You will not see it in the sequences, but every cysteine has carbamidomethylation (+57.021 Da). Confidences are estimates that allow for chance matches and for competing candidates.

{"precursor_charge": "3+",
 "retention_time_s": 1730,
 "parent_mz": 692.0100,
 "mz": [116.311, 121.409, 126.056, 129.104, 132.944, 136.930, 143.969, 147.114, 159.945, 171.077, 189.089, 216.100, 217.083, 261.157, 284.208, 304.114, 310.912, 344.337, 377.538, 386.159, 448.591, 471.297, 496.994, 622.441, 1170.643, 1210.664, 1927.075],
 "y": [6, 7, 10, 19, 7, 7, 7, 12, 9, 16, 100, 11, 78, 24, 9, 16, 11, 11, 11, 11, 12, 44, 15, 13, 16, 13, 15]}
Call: SESQGNATKNDDLNKPINK picked at isotope +1
P(correct): 40%
Other candidates: SESQGNATKN[+0.9840]DDLNKPINK, 15%; SESQGN[+0.9840]ATKNDDLNKPINK, 15%; SESQGNATKNDDLN[+0.9840]KPINK, 15%; none of these, 15%
Protein: Sister chromatid cohesion protein PDS5 homolog A (PDS5A, Q29RF7)
Protein's organism: Homo sapiens
Assignments (first sequence):
189.089 a2
217.083 b2
471.297 y4
261.157 y2
129.104 y1-H2O
304.114 b3
147.114 y1
216.100 SQ internal

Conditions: Organism(s): Homo sapiens. The proteins were cleaved with trypsin. The fragmentation method was HCD.